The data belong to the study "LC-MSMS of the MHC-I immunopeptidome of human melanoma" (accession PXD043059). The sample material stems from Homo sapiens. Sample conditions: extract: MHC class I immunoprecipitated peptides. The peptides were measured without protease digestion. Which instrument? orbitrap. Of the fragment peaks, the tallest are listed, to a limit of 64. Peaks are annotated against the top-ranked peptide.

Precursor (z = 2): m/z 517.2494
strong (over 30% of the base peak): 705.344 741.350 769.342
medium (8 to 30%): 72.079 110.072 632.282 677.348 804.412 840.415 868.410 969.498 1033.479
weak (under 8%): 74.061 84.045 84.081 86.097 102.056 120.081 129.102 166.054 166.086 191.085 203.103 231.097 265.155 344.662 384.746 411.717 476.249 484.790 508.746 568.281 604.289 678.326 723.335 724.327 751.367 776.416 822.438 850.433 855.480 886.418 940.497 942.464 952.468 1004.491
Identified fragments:
72.079: immonium V
84.045: immonium E-H2O
102.056: immonium E
110.072: immonium H
120.081: immonium F
166.086: y1
191.085: a2
265.155: y2
568.281: b6-CH4SO
604.289: a6
632.282: b6
705.344: b7-CH4SO
741.350: a7
769.342: b7
804.412: b8-CH4SO
840.415: a8
868.410: b8
Candidates:
1. M(+15.99)AERGAHVF (0.90)
Molecular formula: C44H68N14O13S
Calculated monoisotopic mass: 1032.4811 Da
Mass error: +3.0 ppm
Intensity explained: 68%
Protein: Transcription initiation factor TFIID subunit 2 (TAF2, Q6P1X5)
Residues: 170-178
Species: Homo sapiens
Stretches of unproven order: M1-A6